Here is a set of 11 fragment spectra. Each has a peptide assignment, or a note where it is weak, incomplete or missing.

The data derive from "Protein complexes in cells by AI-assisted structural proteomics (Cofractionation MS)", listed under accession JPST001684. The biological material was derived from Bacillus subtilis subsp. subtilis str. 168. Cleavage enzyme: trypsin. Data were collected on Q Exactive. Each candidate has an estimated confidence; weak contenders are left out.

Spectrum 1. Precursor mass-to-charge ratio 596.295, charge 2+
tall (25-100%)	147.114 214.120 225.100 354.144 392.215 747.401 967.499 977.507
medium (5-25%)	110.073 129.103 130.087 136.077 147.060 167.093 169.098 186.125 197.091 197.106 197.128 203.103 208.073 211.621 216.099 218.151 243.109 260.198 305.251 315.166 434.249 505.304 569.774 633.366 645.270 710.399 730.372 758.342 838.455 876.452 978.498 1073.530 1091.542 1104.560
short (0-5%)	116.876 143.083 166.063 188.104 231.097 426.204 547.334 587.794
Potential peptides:
1. SHEQYLC[+71.0371]LK, 90%
Taxon: Bacillus subtilis
Neutral mass: 1190.575 Da
Assignments: 147.114 is y1, 260.198 is y2, 434.249 is y3, 547.334 is y4, 710.399 is y5, 838.455 is y6, 967.499 is y7, 1104.560 is y8, 225.100 is b2, 354.144 is b3, 645.270 is b5, 129.103 is y1-H2O, 130.087 is y1-NH3, 197.106 is a2, 587.794 is parent-NH3++, 110.073 is imm(H), 136.077 is imm(Y)

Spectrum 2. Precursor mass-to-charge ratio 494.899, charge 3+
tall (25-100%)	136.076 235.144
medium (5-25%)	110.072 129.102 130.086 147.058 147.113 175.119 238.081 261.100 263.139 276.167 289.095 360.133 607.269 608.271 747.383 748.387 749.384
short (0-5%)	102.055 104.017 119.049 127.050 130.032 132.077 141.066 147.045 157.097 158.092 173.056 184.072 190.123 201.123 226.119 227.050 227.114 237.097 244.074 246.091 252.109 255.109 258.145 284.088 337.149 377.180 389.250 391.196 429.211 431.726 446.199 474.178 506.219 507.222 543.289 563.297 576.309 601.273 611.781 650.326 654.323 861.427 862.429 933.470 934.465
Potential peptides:
1. YVNC[+71.0371]ANPSC[+71.0371]NKK, 90%
Taxon: Bacillus subtilis
Neutral mass: 1481.675 Da
Assignments: 147.113 is y1, 389.250 is y3, 563.297 is y4, 650.326 is y5, 747.383 is y6, 861.427 is y7, 263.139 is b2, 377.180 is b3, 129.102 is y1-H2O, 130.086 is y1-NH3, 235.144 is a2, 246.091 is int C[+71.0371]A, 261.100 is int NC[+71.0371]-CO, 289.095 is int NC[+71.0371], 360.133 is int NC[+71.0371]A, 474.178 is int NC[+71.0371]AN, 601.273 is int PSC[+71.0371]NK, 136.076 is imm(Y)

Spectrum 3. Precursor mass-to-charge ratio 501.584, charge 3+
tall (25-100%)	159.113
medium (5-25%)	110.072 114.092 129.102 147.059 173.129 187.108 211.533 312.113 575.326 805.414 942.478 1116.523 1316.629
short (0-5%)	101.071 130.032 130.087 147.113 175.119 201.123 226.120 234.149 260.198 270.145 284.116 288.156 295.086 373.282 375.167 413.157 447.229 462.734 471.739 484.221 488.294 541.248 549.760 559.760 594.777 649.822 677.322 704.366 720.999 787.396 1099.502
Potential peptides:
1. SVTVC[+71.0371]HTESGQRK, 90%
Taxon: Bacillus subtilis
Neutral mass: 1501.730 Da
Assignments: 147.113 is y1, 488.294 is y4, 575.326 is y5, 704.366 is y6, 805.414 is y7, 942.478 is y8, 471.739 is y8++, 1116.523 is y9, 1316.629 is y11, 187.108 is b2, 288.156 is b3, 129.102 is y1-H2O, 130.087 is y1-NH3, 787.396 is y7-H2O, 462.734 is y8-H2O++, 1099.502 is y9-NH3, 549.760 is y9-H2O++, 649.822 is y11-H2O++, 270.145 is b3-H2O, 159.113 is a2, 173.129 is int VT-CO, 201.123 is int VT, 284.116 is int C[+71.0371]H-CO, 312.113 is int C[+71.0371]H, 375.167 is int TVC[+71.0371], 413.157 is int C[+71.0371]HT, 101.071 is imm(Q), 110.072 is imm(H)

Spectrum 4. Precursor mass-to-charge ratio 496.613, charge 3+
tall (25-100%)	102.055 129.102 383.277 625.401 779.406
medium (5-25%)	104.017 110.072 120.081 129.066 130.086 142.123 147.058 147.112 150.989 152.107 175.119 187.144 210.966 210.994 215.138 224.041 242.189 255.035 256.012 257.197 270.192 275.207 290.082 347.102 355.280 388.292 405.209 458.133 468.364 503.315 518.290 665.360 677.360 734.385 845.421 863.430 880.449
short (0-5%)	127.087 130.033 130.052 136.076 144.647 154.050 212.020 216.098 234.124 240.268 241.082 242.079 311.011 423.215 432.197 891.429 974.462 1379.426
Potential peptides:
1. RLLIEEGC[+71.0371]DIKK, 90%
Taxon: Bacillus subtilis
Neutral mass: 1486.817 Da
Assignments: 147.112 is y1, 275.207 is y2, 388.292 is y3, 503.315 is y4, 677.360 is y5, 734.385 is y6, 863.430 is y7, 270.192 is b2, 383.277 is b3, 625.401 is b5, 129.102 is y1-H2O, 130.086 is y1-NH3, 257.197 is y2-H2O, 845.421 is y7-H2O, 423.215 is y7-H2O++, 974.462 is y8-H2O, 127.087 is b2-NH3++, 355.280 is a3, 347.102 is int GC[+71.0371]D, 102.055 is imm(E)

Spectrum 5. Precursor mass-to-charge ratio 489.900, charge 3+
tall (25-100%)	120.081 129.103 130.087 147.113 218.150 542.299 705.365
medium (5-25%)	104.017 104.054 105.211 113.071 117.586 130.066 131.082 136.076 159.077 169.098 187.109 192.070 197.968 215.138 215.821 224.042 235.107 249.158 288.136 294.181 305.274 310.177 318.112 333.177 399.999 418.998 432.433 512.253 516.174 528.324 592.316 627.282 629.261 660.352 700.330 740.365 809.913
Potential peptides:
1. IPC[+71.0371]DEVIDAMYK, 90%
Taxon: Bacillus subtilis
Neutral mass: 1466.678 Da
Assignments: 147.113 is y1, 310.177 is y2, 512.253 is y4, 627.282 is y5, 740.365 is y6, 629.261 is b5, 129.103 is y1-H2O, 130.087 is y1-NH3, 318.112 is int DAM, 516.174 is int PC[+71.0371]DE, 104.054 is imm(M), 136.076 is imm(Y)

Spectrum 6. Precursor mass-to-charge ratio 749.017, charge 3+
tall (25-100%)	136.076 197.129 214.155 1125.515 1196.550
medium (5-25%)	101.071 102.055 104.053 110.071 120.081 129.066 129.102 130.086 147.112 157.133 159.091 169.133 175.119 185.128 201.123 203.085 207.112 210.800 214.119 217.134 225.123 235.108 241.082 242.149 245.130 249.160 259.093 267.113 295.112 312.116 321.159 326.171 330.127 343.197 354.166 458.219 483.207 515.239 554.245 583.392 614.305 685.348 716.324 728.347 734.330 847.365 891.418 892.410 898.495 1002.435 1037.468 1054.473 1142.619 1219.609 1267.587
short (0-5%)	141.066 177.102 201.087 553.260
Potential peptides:
1. QLEEAYMIAAAYYNVGHC[+71.0371]K, 90%
Taxon: Bacillus subtilis
Neutral mass: 2244.029 Da
Assignments: 147.112 is y1, 321.159 is y2, 458.219 is y3, 515.239 is y4, 614.305 is y5, 728.347 is y6, 891.418 is y7, 1054.473 is y8, 1125.515 is y9, 1196.550 is y10, 1267.587 is y11, 242.149 is b2, 734.330 is b6, 129.102 is y1-H2O, 130.086 is y1-NH3, 225.123 is b2-NH3, 354.166 is b3-NH3, 483.207 is b4-NH3, 553.260 is b5-H2O, 554.245 is b5-NH3, 716.324 is b6-H2O, 847.365 is b7-H2O, 101.071 is a1, 214.155 is a2, 343.197 is a3, 157.133 is int IA-CO, 185.128 is int IA, 201.087 is int EA, 207.112 is int AY-CO, 214.119 is int NV, 217.134 is int MI-CO, 235.108 is int AY, 241.082 is int EE-H2O, 245.130 is int MI, 259.093 is int EE, 267.113 is int YM-CO, 295.112 is int YM, 312.116 is int EEA-H2O, 330.127 is int EEA, 102.055 is imm(E), 104.053 is imm(M), 110.071 is imm(H), 136.076 is imm(Y)

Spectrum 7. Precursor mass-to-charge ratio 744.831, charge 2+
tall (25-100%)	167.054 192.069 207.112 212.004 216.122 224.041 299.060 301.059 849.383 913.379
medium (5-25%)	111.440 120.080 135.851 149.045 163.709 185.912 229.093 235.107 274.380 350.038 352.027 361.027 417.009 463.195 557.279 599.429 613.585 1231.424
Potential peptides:
1. SFNNIYEM(ox)ANNR, 90%
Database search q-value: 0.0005
Taxon: Bacillus subtilis
Neutral mass: 1487.647 Da
Assignments: 913.379 is y7, 235.107 is b2, 463.195 is b4, 557.279 is y5-CH4SO, 849.383 is y7-CH4SO, 207.112 is a2, 120.080 is imm(F)

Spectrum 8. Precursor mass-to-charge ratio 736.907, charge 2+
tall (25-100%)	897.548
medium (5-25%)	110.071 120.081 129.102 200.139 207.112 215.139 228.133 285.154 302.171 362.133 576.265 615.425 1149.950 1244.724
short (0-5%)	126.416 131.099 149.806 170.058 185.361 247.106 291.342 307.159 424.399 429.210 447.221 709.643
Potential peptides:
1. (pyro)-QYSLTPGQILLTR, 90%
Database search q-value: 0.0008
Taxon: Bacillus subtilis
Neutral mass: 1471.799 Da
Assignments: 615.425 is y5, 897.548 is y8, 362.133 is b3, 576.265 is b5, 247.106 is a2, 215.139 is int LT, 302.171 is int SLT

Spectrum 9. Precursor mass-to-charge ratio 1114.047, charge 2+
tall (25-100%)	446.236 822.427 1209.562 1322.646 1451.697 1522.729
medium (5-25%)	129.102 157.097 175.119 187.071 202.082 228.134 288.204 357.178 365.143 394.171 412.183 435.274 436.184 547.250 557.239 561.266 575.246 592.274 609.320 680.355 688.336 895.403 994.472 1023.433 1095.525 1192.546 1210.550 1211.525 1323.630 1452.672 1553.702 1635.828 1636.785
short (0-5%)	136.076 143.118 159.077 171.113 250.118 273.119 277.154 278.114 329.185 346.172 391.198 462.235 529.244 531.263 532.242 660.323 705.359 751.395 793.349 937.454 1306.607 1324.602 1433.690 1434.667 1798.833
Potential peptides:
1. GVASNYLAELNTGDAAAC[+71.0371]FIR, 90%
Taxon: Bacillus subtilis
Neutral mass: 2226.079 Da
Assignments: 175.119 is y1, 288.204 is y2, 435.274 is y3, 609.320 is y4, 680.355 is y5, 751.395 is y6, 822.427 is y7, 937.454 is y8, 994.472 is y9, 1095.525 is y10, 1209.562 is y11, 1322.646 is y12, 1451.697 is y13, 1522.729 is y14, 1635.828 is y15, 157.097 is b2, 228.134 is b3, 592.274 is b6, 705.359 is b7, 1192.546 is y11-NH3, 1433.690 is y13-H2O, 1434.667 is y13-NH3, 412.183 is b5-NH3, 575.246 is b6-NH3, 688.336 is b7-NH3, 129.102 is a2, 143.118 is int VA-CO, 159.077 is int AS, 171.113 is int VA, 187.071 is int DA, 202.082 is int SN, 250.118 is int NY-CO, 273.119 is int ASN, 277.154 is int YL, 278.114 is int NY, 329.185 is int LNT, 357.178 is int ELN, 365.143 is int SNY, 391.198 is int NYL, 436.184 is int ASNY, 462.235 is int NYLA, 136.076 is imm(Y)

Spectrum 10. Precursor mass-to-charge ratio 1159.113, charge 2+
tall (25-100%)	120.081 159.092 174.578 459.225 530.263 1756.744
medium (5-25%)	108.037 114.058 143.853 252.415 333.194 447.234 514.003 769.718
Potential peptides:
1. (pyro)-QTVFAVSTSETRPILTGVNWK, 60%
Neutral mass: 2316.211 Da
Assignments: 333.194 is y2, 447.234 is y3, 459.225 is b4, 530.263 is b5, 120.081 is imm(F), 159.092 is imm(W)

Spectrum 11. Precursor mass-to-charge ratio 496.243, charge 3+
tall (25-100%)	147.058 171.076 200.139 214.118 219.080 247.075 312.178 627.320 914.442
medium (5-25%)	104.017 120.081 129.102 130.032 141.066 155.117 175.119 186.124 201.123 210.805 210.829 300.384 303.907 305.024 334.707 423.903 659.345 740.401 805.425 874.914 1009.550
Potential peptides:
1. DMVNLC[+71.0371]LSLDHR, 90%
Taxon: Bacillus subtilis
Neutral mass: 1485.707 Da
Assignments: 175.119 is y1, 312.178 is y2, 627.320 is y5, 740.401 is y6, 914.442 is y7, 247.075 is b2, 219.080 is a2, 186.124 is int VN-CO, 201.123 is int LS, 214.118 is int VN